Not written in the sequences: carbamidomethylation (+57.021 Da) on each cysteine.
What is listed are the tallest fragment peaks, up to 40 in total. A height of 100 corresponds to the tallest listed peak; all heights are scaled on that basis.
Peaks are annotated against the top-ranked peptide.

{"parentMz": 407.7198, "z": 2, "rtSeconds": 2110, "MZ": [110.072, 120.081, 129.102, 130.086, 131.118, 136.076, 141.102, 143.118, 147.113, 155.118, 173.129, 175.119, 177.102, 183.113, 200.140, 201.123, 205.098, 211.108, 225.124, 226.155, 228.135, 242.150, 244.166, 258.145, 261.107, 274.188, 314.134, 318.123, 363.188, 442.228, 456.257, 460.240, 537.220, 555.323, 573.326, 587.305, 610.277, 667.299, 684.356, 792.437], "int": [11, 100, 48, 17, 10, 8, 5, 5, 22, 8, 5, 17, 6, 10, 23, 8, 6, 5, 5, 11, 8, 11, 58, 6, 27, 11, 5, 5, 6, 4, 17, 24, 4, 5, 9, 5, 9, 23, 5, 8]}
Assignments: 244.166 y2, 129.102 y1-H2O, 200.140 a2, 147.113 y1, 130.086 y1-NH3, 226.155 y2-H2O, 228.135 b2, 211.108 b2-NH3, 587.305 y5
Putative peptide: NLDIDPK
Confidence: 95%
Modified residues: none
Chemical formula: C35H59N9O13
Theoretical neutral mass: 813.4232 Da
Precursor error: +2.2 ppm
Taxon: Mus musculus
Measured neutral mass: 813.425 Da
Residues whose order the peaks leave open: N1-L2, D3-D5

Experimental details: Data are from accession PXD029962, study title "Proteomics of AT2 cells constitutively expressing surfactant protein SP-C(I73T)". Taxonomy: Mus musculus. Sample conditions: strain: C57BL/6J; material: isolated lung alveolar type 2 cells; genotype: Sftpc I73T knock-in (I73T/CreERT). The sample was digested using trypsin. Fragmentation by HCD; spectra measured on Q Exactive HF.